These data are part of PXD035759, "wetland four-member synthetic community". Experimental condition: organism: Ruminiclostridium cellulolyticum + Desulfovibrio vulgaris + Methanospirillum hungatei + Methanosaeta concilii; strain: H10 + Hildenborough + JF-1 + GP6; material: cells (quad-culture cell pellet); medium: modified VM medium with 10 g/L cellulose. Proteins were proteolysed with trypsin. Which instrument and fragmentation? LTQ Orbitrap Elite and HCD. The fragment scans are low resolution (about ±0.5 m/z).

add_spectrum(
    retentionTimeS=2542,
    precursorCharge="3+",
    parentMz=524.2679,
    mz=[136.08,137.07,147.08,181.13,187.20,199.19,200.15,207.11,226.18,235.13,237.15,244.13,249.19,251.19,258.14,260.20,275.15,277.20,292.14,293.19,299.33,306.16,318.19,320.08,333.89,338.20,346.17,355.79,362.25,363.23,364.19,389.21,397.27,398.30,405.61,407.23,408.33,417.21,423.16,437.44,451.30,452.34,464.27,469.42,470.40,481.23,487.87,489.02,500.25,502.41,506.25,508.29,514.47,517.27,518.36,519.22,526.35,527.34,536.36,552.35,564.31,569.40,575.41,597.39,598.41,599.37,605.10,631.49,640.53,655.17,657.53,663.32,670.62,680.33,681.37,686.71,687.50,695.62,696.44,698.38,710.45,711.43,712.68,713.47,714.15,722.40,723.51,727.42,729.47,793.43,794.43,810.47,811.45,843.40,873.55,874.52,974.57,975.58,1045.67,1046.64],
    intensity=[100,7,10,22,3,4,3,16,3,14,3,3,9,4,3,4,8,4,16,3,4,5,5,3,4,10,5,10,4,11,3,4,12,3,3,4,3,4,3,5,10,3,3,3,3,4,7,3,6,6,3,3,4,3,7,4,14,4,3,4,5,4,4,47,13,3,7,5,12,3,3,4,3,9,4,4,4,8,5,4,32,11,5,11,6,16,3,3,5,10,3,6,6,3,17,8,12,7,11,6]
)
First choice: YQAYATYLAEHIK
Probability correct: 99%
Monoisotopic mass: 1569.7827 Da
Precursor mass error: -0.6 ppm
Protein: cellulase (Ccel_0649, B8I7A6)
Position in protein: 165-177
Organism: Ruminiclostridium cellulolyticum
Observed mass: 1569.782 Da
Order not shown by the fragments: Y1-Q2, A5-T6
Assigned peaks: y1 at 147.08, y2 at 260.20, y3 at 397.27, y4 at 526.35, y5 at 597.39, y6 at 710.45, y6++ at 355.79, y7 at 873.55, y9 at 1045.67, y11++ at 640.53, b2 at 292.14, b3 at 363.23, b6 at 698.38, y12-H2O++ at 695.62, b2-NH3 at 275.15, b3-NH3 at 346.17, b6-H2O at 680.33, y8 or b8 at 974.57, Imm-Y at 136.08, b3 M+1 at 364.19, y3 M+1 at 398.30, y4 M+1 at 527.34, y5 M+1 at 598.41, y6 M+1 at 711.43, y7 M+1 at 874.52, y9 M+1 at 1046.64